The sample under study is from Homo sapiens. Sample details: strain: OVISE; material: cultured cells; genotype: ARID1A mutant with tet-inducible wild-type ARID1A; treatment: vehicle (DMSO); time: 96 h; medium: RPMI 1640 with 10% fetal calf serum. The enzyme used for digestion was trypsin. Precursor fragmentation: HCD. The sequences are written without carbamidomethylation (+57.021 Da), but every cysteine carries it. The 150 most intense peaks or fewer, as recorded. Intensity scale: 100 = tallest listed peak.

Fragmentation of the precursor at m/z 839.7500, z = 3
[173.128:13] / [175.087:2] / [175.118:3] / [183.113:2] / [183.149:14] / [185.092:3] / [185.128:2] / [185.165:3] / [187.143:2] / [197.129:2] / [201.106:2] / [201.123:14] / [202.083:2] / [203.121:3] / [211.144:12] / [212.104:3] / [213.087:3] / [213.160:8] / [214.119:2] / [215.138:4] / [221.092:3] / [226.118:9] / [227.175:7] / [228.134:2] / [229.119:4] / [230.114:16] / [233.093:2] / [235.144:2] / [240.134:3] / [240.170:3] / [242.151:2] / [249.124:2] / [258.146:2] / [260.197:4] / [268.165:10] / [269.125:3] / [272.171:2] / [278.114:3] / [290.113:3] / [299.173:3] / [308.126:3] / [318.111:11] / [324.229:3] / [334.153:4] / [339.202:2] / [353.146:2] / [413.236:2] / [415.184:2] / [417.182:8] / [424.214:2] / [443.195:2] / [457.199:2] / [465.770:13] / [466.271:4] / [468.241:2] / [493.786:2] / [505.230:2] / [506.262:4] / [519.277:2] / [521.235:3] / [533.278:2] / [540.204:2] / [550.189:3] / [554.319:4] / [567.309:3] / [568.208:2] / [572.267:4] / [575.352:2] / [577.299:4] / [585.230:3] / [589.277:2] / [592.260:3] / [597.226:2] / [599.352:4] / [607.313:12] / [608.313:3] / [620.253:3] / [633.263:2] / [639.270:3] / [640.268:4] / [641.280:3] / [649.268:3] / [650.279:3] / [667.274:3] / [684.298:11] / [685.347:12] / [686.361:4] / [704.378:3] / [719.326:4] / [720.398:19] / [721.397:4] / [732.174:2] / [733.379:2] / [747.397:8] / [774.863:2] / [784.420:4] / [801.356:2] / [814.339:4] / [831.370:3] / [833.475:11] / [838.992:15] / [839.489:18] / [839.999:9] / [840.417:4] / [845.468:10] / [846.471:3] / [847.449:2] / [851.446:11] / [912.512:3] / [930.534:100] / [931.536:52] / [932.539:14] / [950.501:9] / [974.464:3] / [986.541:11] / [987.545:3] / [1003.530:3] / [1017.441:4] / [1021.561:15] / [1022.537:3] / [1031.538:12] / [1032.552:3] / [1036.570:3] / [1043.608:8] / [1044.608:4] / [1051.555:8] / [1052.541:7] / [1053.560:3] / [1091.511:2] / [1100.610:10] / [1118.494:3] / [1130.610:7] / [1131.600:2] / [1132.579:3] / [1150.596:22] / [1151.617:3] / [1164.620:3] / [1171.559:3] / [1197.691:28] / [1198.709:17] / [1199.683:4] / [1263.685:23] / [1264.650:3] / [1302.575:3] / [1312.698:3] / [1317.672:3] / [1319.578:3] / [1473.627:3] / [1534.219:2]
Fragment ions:
* 506.262 = y4
* 607.313 = y5 +T
* 720.398 = y6 +L
* 833.475 = y7 +L
* 930.534 = y8 +P
* 465.770 = y8^2
* 1043.608 = y9 +L
* 1197.691 = y11 +PG
* 599.352 = y11^2
* 1312.698 = y12 +N(+0.98)
* 221.092 = b2 +YG
* 308.126 = b3 +S
* 585.230 = b5 +YN
* 684.298 = b6 +V
* 831.370 = b7 +F
* 1017.441 = b8 +W
* 1118.494 = b9 +T
* 912.512 = y8-18
* 290.113 = b3-18
* 568.208 = b5-17
* 667.274 = b6-17
* 814.339 = b7-17
* 268.165 = internal-PGL
* 324.229 = internal-LPL
* 554.319 = internal-PLLTE
* 466.271 = y8^2+i
* 608.313 = y5+i
* 721.397 = y6+i
* 931.536 = y8+i
* 932.539 = y8+2i
* 1044.608 = y9+i
Rank 1: YGSYNVFWTSN(+0.98)PGLPLLTEMVK (prob. 0.80); else YGSYNVFWTSNPGLPLLTEMVK isolated at M+1 (prob. 0.20)